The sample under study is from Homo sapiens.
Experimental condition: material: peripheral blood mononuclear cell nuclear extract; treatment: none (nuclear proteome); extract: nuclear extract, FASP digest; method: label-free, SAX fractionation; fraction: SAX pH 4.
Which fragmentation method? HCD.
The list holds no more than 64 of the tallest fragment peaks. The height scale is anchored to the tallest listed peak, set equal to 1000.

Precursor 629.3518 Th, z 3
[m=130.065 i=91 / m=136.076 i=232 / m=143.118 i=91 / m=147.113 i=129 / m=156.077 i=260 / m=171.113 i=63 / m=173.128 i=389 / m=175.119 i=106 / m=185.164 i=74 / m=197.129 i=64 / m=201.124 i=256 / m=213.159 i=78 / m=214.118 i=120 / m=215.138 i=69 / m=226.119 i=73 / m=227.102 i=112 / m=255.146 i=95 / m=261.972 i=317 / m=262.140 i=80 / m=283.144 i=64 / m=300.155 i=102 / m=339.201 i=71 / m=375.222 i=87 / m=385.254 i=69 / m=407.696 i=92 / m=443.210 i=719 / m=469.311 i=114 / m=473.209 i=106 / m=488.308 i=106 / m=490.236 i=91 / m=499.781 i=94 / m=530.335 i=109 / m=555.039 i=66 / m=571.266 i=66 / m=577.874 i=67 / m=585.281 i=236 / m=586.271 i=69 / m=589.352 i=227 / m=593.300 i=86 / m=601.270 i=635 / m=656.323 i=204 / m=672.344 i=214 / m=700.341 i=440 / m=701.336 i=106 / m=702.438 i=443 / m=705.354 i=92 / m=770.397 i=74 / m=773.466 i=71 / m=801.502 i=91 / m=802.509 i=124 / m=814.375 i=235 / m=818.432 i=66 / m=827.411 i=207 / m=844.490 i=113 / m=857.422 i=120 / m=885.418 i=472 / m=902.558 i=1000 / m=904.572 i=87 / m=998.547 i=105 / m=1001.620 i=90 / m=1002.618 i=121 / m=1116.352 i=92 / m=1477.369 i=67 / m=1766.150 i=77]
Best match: RDNSQVNAVTVLTLLDK
Reliability: near certain
Could also be: none close
Backbone bonds with an ion: 13 of 16
Protein's organism: Homo sapiens
Measured neutral mass: 1885.034 Da
Order not shown by the fragments: R1-S4
Assigned peaks: 902.558: y8; 443.210: b8 2+; 601.270: b5; 885.418: b8; 702.438: y6; 700.341: b6; 173.128: internal VT-CO; 201.124: internal VT; 814.375: b7; 589.352: y5; 672.344: a6; 147.113: y1; 214.118: internal VN; 857.422: a8; 488.308: y4; 473.209: b4; 407.696: b7 2+; 143.118: internal AV-CO; 801.502: y7; 1001.620: y9; 375.222: y3; 262.140: y2; 213.159: internal VL; 185.164: internal VL-CO; 215.138: internal LT; 197.129: internal LT-H2O; 171.113: internal AV